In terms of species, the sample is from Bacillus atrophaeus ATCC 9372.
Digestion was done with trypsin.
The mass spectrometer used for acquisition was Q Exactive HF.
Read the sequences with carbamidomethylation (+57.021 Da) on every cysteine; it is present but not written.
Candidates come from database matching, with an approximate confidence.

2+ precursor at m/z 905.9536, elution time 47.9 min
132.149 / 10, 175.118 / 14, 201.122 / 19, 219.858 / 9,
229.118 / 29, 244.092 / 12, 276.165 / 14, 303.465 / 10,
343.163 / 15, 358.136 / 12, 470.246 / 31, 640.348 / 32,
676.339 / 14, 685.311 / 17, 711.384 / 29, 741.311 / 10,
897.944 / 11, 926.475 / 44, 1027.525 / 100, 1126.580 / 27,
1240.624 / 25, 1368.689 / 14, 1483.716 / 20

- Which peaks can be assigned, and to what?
  175.118  y(1)+
201.122  a(2)+
229.118  b(2)+
244.092  internal DQ
276.165  y(2)+
358.136  internal DQN
470.246  y(4)+
640.348  y(6)+
676.339  y(13)-NH3++
685.311  b(6)+
711.384  y(7)+
926.475  y(9)+
1027.525  y(10)+
1126.580  y(11)+
1240.624  y(12)+
1368.689  y(13)+
1483.716  y(14)+

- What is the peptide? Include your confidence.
  EVVDQNVTSQAGIGHTR
Certainty: 99%

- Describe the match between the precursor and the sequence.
  The expected m/z is 905.9557, making the error -2.4 ppm.

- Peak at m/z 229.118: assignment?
  m/z 229.118 corresponds to b(2)+, i.e. the first 2 residues (EV), charge 1+.

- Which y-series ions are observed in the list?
  y1, y2, y4, y6, y7, y9, y10, y11, y12, y13 and y14.

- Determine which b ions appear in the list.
  b2 and b6.